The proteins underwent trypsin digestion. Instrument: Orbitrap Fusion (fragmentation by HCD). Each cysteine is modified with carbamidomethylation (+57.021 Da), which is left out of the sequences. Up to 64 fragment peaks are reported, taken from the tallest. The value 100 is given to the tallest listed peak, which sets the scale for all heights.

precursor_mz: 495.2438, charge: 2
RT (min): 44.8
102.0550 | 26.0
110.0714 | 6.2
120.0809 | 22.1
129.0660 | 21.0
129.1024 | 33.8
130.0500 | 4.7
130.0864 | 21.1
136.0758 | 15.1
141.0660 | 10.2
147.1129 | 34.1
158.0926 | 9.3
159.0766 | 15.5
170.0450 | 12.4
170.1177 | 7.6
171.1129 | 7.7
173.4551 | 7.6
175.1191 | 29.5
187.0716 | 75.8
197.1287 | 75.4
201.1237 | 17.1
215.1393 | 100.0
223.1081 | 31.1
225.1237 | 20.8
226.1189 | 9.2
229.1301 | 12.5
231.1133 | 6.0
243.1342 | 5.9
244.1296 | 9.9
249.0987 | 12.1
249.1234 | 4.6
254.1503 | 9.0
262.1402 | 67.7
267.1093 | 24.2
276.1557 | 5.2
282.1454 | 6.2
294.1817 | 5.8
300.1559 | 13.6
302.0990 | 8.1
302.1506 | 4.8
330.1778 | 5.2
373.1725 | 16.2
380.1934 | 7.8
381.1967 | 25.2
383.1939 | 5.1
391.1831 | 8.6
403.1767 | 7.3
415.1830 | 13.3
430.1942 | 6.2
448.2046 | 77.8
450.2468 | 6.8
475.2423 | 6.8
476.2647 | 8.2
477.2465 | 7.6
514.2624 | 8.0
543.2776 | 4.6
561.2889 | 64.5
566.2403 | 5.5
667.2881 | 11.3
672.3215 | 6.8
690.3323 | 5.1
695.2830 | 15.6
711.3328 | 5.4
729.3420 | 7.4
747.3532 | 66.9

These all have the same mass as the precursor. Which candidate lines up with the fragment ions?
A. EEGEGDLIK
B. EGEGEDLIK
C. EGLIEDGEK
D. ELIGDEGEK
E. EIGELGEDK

Pick E, EIGELGEDK. Matching b and y ions: 1 for A, 2 for B, 6 for C, 4 for D and 9 for E.

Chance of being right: 0.99
Labelled peaks: a1 102.0550, y1-18 129.1024, y1-17 130.0864, y1 147.1129, int(GE-28) 159.0766, int(IG) 171.1129, int(GE) 187.0716, a2 215.1393, b2-18 225.1237, b2 243.1342, y2-18 244.1296, y2 262.1402, b3-18 282.1454, b3 300.1559, int(GED) 302.0990, y3-18 373.1725, y3 391.1831, int(LGED) 415.1830, y4-18 430.1942, y4 448.2046, y5-18 543.2776, y5 561.2889, y6-18 672.3215, y6 690.3323, y7-18 729.3420, y7 747.3532